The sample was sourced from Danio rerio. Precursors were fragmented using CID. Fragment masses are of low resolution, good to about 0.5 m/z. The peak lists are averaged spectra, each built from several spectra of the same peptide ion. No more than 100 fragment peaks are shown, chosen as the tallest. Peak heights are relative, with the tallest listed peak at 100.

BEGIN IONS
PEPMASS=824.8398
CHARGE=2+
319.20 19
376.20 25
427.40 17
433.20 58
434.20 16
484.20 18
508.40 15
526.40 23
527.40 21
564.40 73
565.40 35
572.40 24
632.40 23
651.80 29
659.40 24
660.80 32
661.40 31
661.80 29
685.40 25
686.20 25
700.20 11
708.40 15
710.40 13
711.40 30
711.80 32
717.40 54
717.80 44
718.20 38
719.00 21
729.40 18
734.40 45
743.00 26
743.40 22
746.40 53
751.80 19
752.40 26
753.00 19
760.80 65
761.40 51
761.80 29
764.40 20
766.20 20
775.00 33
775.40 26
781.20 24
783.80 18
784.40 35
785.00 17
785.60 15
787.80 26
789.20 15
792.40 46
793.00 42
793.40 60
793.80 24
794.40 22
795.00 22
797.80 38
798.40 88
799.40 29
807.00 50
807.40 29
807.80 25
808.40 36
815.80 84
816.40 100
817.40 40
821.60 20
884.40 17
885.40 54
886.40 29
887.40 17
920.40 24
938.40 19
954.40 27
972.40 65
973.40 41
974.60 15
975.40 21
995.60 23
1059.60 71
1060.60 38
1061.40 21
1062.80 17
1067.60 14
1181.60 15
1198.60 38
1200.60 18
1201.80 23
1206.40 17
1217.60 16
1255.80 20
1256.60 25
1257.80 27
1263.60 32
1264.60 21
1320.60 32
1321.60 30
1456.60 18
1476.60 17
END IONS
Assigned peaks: y3 +GSR 319.20, y4 +G 376.20, y5 +G 433.20, y6 +M 564.40, y7 +M(ox) 711.40, y8 +S 798.40, y9 +S 885.40, y10 +S 972.40, y11 +S 1059.60, y12 +M(ox) 1206.40, y13 +G 1263.60, y13^2 632.40, y14 +G 1320.60, y14^2 660.80, y15^2 +L 717.40, y16^2 +S 760.80, b9 764.40, b11 +SS 938.40, y10-H2O 954.40, b7-H2O 572.40, b8-H2O 659.40, b9-H2O 746.40, b11-H2O 920.40, b17-H2O 1456.60, precursor-H2O^2 815.80, y5 isotope 434.20, y6 isotope 565.40, y8 isotope 799.40, y9 isotope 886.40, y10 isotope 973.40, y11 isotope 1060.60, y13 isotope 1264.60, y14 isotope 1321.60
Rank 1: GASLGGM(ox)SSSSM(ox)MGGGSR
Est. probability: 90%
Other possibilities: GASLGGM(ox)SSSSMM(ox)GGGSR 5%
Positional isomers that this scan does not fully resolve.
Matched intensity: 42%; Bonds covered: 14 of 17; Stretches of unproven order: G1-A2, G16-R18